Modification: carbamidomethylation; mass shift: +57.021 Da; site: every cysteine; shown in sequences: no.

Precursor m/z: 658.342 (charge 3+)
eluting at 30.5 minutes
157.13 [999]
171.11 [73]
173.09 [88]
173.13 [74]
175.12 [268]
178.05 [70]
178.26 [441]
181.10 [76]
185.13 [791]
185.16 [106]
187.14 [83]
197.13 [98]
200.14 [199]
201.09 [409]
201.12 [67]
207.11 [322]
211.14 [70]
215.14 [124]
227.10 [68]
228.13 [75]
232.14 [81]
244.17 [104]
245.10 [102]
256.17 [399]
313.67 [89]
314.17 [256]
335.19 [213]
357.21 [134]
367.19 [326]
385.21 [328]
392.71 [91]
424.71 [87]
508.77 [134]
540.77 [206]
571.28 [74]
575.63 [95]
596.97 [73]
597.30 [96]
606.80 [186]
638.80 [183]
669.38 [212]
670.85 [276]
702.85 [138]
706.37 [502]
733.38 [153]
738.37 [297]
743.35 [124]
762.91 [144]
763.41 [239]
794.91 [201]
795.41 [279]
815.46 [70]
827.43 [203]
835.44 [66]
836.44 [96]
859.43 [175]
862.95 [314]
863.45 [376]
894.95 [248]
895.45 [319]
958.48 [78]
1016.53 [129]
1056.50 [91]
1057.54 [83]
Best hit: ALAEIAKAELDDTPM(+15.99)RGR
Est. probability: 0.99
Bond coverage: 10 of 17; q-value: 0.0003; Source protein: Splicing factor, proline- and glutamine-rich (SFPQ, P23246); Residues: 343-360; Precursor neutral mass: 1972.004 Da
Annotation: 157.13 is a2, 175.12 is y1, 185.13 is b2, 232.14 is y2, 256.17 is b3, 314.17 is internal LAE, 335.19 is y6-CH4SO^2, 357.21 is a4, 367.19 is y6^2, 385.21 is b4, 392.71 is y7-CH4SO^2, 424.71 is y7^2, 596.97 is y16^3, 597.30 is y16^3 M+1, 606.80 is y11-CH4SO^2, 638.80 is y11^2, 669.38 is y6-CH4SO, 670.85 is y12-CH4SO^2, 702.85 is y12^2, 706.37 is y13-CH4SO^2, 733.38 is y6, 738.37 is y13^2, 762.91 is y14-CH4SO^2, 763.41 is y14-CH4SO^2 M+1, 794.91 is y14^2, 795.41 is y14^2 M+1, 827.43 is y15-CH4SO^2, 859.43 is y15^2, 862.95 is y16-CH4SO^2, 863.45 is y16-CH4SO^2 M+1, 894.95 is y16^2, 895.45 is y16^2 M+1

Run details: The sample material stems from Homo sapiens. Sample conditions: strain: HEK293T expressing RUNX1-Clu-Myc; genotype: overexpression of RUNX1-Clu-Myc; treatment: MG132 then Lanatoside C; dose: MG132 5 µM; time: MG132 1 h, then Lanatoside C 6 h. enzyme=trypsin. Acquired on Orbitrap Fusion Lumos with HCD.